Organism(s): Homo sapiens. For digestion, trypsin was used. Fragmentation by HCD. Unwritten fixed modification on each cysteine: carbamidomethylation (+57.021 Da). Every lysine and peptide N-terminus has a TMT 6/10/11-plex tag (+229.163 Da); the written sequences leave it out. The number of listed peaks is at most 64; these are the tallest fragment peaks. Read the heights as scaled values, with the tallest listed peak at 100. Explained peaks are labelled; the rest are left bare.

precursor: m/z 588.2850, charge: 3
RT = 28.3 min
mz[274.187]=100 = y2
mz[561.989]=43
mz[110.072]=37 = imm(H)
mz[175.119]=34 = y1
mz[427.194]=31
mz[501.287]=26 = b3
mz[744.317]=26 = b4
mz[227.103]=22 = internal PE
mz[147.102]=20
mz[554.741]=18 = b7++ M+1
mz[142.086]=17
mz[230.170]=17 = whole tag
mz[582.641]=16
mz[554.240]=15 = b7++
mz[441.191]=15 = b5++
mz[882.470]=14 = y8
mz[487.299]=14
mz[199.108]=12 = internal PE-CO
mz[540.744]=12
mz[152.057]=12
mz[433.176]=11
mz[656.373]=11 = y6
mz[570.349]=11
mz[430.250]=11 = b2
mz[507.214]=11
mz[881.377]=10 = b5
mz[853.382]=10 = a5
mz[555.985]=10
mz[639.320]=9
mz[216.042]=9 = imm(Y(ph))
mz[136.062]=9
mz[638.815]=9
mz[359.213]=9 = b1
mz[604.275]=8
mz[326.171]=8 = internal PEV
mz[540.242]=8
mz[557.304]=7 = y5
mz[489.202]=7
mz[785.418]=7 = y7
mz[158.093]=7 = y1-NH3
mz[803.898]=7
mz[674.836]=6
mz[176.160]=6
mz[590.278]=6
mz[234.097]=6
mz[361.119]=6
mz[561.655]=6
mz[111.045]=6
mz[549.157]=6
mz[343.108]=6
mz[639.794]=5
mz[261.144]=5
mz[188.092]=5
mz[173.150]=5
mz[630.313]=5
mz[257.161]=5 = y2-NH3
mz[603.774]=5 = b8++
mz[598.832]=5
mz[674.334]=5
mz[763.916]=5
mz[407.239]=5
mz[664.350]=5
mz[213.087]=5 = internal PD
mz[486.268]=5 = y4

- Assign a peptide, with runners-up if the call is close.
  1. EAAY(ph)HPEVAPDVR	very high, 99%